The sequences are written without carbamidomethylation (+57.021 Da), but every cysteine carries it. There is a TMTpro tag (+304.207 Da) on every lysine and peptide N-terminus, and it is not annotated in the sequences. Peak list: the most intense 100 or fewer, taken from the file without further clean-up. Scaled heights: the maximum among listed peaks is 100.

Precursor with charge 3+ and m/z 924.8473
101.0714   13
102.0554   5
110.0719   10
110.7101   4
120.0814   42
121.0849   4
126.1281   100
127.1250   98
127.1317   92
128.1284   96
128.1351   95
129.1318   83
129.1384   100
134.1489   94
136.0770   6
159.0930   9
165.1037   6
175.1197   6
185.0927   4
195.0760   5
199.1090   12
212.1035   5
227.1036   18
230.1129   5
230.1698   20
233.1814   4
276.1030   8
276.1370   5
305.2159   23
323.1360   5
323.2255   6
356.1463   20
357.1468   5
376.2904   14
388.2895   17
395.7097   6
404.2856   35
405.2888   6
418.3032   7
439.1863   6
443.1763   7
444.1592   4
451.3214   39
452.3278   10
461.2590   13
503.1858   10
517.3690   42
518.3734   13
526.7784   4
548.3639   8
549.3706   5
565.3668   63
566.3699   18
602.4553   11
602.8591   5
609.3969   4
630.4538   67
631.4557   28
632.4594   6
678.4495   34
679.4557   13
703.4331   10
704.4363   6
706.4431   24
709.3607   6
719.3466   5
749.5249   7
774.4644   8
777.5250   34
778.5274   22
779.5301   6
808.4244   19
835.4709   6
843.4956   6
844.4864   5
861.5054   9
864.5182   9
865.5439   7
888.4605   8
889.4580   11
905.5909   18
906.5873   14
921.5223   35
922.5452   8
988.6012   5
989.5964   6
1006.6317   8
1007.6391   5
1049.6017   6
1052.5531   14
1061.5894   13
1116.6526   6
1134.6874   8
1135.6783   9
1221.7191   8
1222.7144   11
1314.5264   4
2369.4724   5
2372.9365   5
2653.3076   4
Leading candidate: VLLFQTQSPEEM[Oxidation]QGWINK
Certainty: 0.90
Molecular formula: C113[13C]14H200N26[15N]4O36S | Precursor mass error: +14.0 ppm | Matched intensity: 80% | Backbone bonds with an ion: 13 of 17 | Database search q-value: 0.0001 | Observed mass: 2771.520 Da
Marked peaks: 451.3214 (y1); 565.3668 (y2); 678.4495 (y3); 864.5182 (y4); 1049.6017 (y6); 404.2856 (b1); 517.3690 (b2); 630.4538 (b3); 777.5250 (b4); 905.5909 (b5); 1006.6317 (b6); 1134.6874 (b7); 1221.7191 (b8); 719.3466 (y9-NH3++); 989.5964 (b6-NH3); 376.2904 (a1); 602.4553 (a3); 749.5249 (a4); 185.0927 (SP internal); 199.1090 (PE-CO internal); 212.1035 (QT-H2O internal); 227.1036 (PE internal); 230.1129 (QT internal); 276.1030 (M[Oxidation]Q internal); 276.1370 (FQ internal); 356.1463 (PEE internal); 443.1763 (SPEE internal); 503.1858 (PEEM[Oxidation] internal); 101.0714 (imm Q); 102.0554 (imm E); 120.0814 (imm F); 159.0930 (imm W); 305.2159 (tag ion); 126.1281 (reporter); 127.1250 (reporter); 127.1317 (reporter); 128.1284 (reporter); 128.1351 (reporter); 129.1318 (reporter); 129.1384 (reporter); 134.1489 (reporter); 121.0849 (imm F M+1); 357.1468 (PEE internal M+1); 405.2888 (b1 M+1); 452.3278 (y1 M+1); 518.3734 (b2 M+1); 566.3699 (y2 M+1); 631.4557 (b3 M+1); 632.4594 (b3 M+2); 679.4557 (y3 M+1); 778.5274 (b4 M+1); 779.5301 (b4 M+2); 906.5873 (b5 M+1); 1007.6391 (b6 M+1); 1222.7144 (b8 M+1)

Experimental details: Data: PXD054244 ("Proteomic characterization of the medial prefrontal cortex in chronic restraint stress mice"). Taxonomy: Mus musculus. Sample conditions: material: medial prefrontal cortex. Protease: trypsin. Instrument = Orbitrap Fusion Lumos.